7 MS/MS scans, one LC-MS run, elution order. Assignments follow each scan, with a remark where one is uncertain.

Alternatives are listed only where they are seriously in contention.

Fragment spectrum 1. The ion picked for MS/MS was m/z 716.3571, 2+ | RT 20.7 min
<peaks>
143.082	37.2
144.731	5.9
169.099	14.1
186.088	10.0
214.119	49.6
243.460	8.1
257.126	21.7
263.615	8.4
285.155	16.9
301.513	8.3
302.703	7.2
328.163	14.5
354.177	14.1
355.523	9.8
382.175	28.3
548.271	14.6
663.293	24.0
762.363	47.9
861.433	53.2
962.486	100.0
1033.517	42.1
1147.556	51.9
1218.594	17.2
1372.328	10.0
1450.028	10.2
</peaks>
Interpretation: AAAANATVVDSNAEK [99%]
Bonds covered: 9 of 14; Precursor neutral mass: 1430.700 Da
Ion assignments: {"b(2)": 143.082, "int AN": 186.088, "b(3)": 214.119, "int AAN": 257.126, "b(4)": 285.155, "int AAAN": 328.163, "b(5)-NH3": 382.175, "y(5)": 548.271, "y(6)": 663.293, "y(7)": 762.363, "y(8)": 861.433, "y(9)": 962.486, "y(10)": 1033.517, "y(11)": 1147.556, "y(12)": 1218.594}

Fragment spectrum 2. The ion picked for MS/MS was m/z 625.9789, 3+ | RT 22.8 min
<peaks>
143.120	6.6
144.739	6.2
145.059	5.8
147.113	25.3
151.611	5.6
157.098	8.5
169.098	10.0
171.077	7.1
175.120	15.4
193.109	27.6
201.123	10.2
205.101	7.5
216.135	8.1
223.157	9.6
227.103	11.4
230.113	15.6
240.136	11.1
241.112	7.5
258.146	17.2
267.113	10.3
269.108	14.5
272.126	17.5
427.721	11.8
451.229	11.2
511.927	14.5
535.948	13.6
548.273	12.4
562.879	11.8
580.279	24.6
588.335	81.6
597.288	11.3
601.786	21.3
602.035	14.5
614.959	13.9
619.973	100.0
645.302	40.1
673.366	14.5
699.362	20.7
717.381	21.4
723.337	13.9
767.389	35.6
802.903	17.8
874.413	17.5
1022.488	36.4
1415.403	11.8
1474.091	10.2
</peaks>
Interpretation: N(+0.98)GVAHQLSVDHEPSKEK [90%]
Bonds covered: 6 of 16; Species: Arabidopsis thaliana; Precursor neutral mass: 1874.915 Da
Ion assignments: {"a(2)": 145.059, "y(1)": 147.113, "int GV": 157.098, "int LS": 201.123, "int SK": 216.135, "int EP": 227.103, "y(2)-H2O": 258.146, "b(3)": 272.126, "y(7)++": 427.721, "b(11)++": 580.279, "y(5)": 588.335, "p-H2O+++": 619.973, "y(6)-H2O": 699.362, "y(6)": 717.381, "y(13)++": 767.389, "y(14)++": 802.903, "b(10)": 1022.488}

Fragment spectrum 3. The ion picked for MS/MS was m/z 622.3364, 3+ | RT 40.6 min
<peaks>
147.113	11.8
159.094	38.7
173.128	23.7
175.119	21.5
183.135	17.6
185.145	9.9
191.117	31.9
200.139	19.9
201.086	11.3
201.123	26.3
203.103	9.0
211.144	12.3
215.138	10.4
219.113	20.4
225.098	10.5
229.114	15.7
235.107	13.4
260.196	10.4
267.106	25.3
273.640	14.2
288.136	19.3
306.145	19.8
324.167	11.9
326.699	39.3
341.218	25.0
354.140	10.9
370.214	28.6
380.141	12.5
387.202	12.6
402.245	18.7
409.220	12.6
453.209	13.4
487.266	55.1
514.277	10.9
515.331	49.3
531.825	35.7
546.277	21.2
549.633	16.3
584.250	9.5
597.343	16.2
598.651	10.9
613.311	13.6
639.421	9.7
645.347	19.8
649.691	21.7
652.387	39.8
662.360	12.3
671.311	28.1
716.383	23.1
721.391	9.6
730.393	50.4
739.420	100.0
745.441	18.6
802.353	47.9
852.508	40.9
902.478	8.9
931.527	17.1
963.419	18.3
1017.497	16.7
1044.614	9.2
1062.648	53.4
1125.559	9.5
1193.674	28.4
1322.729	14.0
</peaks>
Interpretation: AFSVHEMPLLSHLNIR with an M+1 precursor [99%]
Bonds covered: 12 of 15; Precursor neutral mass: 1863.987 Da (M+1 peak)
Ion assignments: {"int LS-CO": 173.128, "y(1)": 175.119, "a(2)": 191.117, "int LS": 201.123, "int PL": 211.144, "b(2)": 219.113, "int SH": 225.098, "int FS": 235.107, "b(3)-H2O": 288.136, "b(3)": 306.145, "int SVH": 324.167, "y(5)++": 326.699, "int LNI": 341.218, "y(6)++": 370.214, "b(4)-H2O": 387.202, "y(3)": 402.245, "int SVHE": 453.209, "y(4)": 515.331, "y(9)++": 531.825, "y(10)++": 597.343, "y(5)": 652.387, "b(6)": 671.311, "y(12)-H2O++": 721.391, "y(12)++": 730.393, "y(6)": 739.420, "b(7)": 802.353, "y(7)": 852.508, "y(9)-H2O": 1044.614, "y(9)": 1062.648, "b(10)": 1125.559, "y(10)": 1193.674, "y(11)": 1322.729}

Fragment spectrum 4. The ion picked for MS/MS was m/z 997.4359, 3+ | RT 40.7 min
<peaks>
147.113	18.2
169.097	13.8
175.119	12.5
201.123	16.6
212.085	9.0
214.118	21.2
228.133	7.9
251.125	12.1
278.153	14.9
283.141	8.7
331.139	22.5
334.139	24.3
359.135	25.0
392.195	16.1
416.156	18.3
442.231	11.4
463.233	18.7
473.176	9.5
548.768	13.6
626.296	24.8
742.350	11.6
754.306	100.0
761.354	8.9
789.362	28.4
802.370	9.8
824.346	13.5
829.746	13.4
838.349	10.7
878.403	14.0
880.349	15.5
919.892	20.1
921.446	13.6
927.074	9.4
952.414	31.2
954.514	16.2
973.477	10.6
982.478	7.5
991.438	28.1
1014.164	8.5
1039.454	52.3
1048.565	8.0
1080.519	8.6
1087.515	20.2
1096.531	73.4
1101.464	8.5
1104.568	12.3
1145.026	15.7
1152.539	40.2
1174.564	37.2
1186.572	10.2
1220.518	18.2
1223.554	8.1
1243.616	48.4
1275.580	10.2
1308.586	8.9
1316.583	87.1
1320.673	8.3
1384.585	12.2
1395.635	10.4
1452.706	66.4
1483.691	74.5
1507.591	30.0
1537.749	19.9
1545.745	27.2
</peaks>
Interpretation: GN(-17.03)GFGGDDEEFRKDPAYLSYYYANMK [70%]; else none of these [30%]
Precursor neutral mass: 2989.286 Da
Ion assignments: {"y(1)": 147.113, "int PA": 169.097, "int LS": 201.123, "y(2)": 278.153, "a(4)": 331.139, "b(4)": 359.135, "y(3)": 392.195, "b(5)": 416.156, "y(4)": 463.233, "b(6)": 473.176, "y(5)": 626.296, "y(12)++": 742.350, "b(14)++": 754.306, "y(6)": 789.362, "b(16)++": 838.349, "y(7)": 952.414, "p-H2O+++": 991.438, "y(8)": 1039.454, "b(20)++": 1101.464, "y(9)": 1152.539, "y(22)++": 1316.583, "y(12)": 1483.691}

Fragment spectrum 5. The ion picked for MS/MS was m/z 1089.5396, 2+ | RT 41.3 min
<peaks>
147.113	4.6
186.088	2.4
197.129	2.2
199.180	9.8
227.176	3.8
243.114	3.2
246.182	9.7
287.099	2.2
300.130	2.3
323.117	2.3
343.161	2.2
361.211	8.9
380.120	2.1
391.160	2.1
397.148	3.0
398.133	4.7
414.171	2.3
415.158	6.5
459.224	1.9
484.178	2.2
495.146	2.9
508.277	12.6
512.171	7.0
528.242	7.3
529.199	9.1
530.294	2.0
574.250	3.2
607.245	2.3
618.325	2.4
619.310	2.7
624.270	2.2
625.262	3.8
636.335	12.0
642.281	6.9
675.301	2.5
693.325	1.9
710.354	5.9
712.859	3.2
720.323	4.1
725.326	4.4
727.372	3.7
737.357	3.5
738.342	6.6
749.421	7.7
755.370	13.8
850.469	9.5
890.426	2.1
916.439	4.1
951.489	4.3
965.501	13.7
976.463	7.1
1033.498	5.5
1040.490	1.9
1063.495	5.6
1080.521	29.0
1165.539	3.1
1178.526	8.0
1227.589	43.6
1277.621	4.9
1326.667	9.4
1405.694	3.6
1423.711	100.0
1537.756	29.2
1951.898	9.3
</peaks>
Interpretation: IIN(+0.98)GGGQNPVFDDTLQFDVK [98%]
Bonds covered: 15 of 19; Precursor neutral mass: 2177.065 Da
Ion assignments: {"y(1)": 147.113, "int GQ": 186.088, "int PV": 197.129, "a(2)": 199.180, "b(2)": 227.176, "y(2)": 246.182, "int N(+0.98)GGG": 287.099, "int GQN": 300.130, "int IN(+0.98)GG": 343.161, "y(3)": 361.211, "int QFD": 391.160, "int PVFD": 459.224, "y(4)": 508.277, "int PVFDD": 574.250, "y(5)-H2O": 618.325, "y(5)-NH3": 619.310, "y(5)": 636.335, "int PVFDDT": 675.301, "a(8)": 727.372, "b(8)-H2O": 737.357, "b(8)-NH3": 738.342, "y(6)": 749.421, "b(8)": 755.370, "y(7)": 850.469, "y(16)++": 890.426, "b(10)": 951.489, "y(8)": 965.501, "y(18)++": 976.463, "y(9)-NH3": 1063.495, "y(9)": 1080.521, "y(10)": 1227.589, "y(11)": 1326.667, "y(12)-H2O": 1405.694, "y(12)": 1423.711, "y(13)": 1537.756, "y(18)": 1951.898}

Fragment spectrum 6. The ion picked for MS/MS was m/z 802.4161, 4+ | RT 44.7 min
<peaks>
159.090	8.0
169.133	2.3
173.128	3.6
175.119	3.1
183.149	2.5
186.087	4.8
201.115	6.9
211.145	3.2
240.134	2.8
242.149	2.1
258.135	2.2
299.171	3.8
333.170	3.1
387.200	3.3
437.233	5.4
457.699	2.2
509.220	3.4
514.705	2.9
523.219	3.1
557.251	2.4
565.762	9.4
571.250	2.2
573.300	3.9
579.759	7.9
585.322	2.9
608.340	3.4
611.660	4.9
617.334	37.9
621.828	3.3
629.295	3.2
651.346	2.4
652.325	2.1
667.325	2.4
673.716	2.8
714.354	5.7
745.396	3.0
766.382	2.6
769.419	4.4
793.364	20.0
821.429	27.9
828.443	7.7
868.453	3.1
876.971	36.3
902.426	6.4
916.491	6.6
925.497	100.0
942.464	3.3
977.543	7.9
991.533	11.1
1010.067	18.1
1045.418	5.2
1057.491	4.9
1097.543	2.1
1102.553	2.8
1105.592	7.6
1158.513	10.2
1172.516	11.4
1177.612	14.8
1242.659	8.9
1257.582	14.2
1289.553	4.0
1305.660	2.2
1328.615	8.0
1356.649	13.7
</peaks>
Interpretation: WGSNAFHNMLVVPPGSGIVHQVNLEYLAR with an M+1 precursor [90%]
Bonds covered: 12 of 28; Species: Arabidopsis thaliana; Precursor neutral mass: 3205.635 Da (M+1 peak)
Ion assignments: {"immonium W": 159.090, "y(1)": 175.119, "int NA": 186.087, "b(8)++": 457.699, "b(9)-NH3++": 514.705, "b(9)++": 523.219, "b(10)-NH3++": 571.250, "b(10)++": 579.759, "y(17)+++": 617.334, "y(10)++": 621.828, "b(11)++": 629.295, "y(5)": 651.346, "y(15)++": 828.443, "y(16)-NH3++": 868.453, "y(16)++": 876.971, "y(17)-H2O++": 916.491, "y(17)++": 925.497, "y(8)": 977.543, "y(9)": 1105.592, "b(10)": 1158.513, "y(10)": 1242.659, "b(11)": 1257.582, "b(12)": 1356.649}

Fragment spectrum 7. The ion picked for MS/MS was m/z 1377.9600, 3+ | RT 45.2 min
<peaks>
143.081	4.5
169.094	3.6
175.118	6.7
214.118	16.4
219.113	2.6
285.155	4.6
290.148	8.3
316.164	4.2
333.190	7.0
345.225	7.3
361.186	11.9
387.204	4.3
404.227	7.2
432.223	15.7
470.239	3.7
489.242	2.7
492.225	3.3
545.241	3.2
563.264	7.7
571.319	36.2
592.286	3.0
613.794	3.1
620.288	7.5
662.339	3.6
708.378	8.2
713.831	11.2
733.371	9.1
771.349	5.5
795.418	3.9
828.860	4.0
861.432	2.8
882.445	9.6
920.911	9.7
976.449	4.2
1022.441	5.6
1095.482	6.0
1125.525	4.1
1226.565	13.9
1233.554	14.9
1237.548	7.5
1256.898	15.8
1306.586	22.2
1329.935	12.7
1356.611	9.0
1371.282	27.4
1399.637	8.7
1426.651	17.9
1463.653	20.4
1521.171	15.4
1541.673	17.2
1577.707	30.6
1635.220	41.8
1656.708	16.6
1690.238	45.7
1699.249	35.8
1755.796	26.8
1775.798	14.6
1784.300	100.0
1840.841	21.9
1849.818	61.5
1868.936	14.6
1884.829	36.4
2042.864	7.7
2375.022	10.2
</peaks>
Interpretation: AAAFAMGLQDIDESVHVNAFSDALDDAETNESSHPEGIR with an M+2 precursor [99%]
Bonds covered: 27 of 38; Precursor neutral mass: 4130.858 Da (M+2 peak)
Ion assignments: {"b(2)": 143.081, "y(1)": 175.118, "b(3)": 214.118, "int AF": 219.113, "int VNA": 285.155, "int AAF": 290.148, "a(4)": 333.190, "y(3)": 345.225, "b(4)": 361.186, "a(5)": 404.227, "b(5)": 432.223, "b(6)": 563.264, "y(5)": 571.319, "a(7)": 592.286, "y(11)++": 613.794, "b(7)": 620.288, "y(6)": 708.378, "y(13)++": 713.831, "b(8)": 733.371, "y(14)++": 771.349, "y(7)": 795.418, "y(15)++": 828.860, "b(9)": 861.432, "y(8)": 882.445, "y(17)++": 920.911, "b(10)": 976.449, "y(20)++": 1095.482, "y(10)": 1125.525, "y(11)": 1226.565, "y(23)++": 1237.548, "y(37)+++": 1329.935, "p-H2O+++": 1371.282, "y(13)": 1426.651, "y(27)++": 1463.653, "y(28)++": 1521.171, "y(14)": 1541.673, "y(29)++": 1577.707, "y(30)++": 1635.220, "y(15)": 1656.708, "y(31)-H2O++": 1690.238, "y(31)++": 1699.249, "y(32)++": 1755.796, "y(33)-NH3++": 1775.798, "y(33)++": 1784.300, "y(17)": 1840.841, "y(34)++": 1849.818, "b(36)-NH3++": 1884.829, "y(19)": 2042.864, "y(22)": 2375.022}

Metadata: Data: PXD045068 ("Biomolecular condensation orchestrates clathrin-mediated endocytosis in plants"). Organism of origin: Arabidopsis thaliana. Sample conditions: strain: PSB-D; material: cell suspension culture. Digestion of the proteins employed trypsin. Note that the instrument was Q Exactive.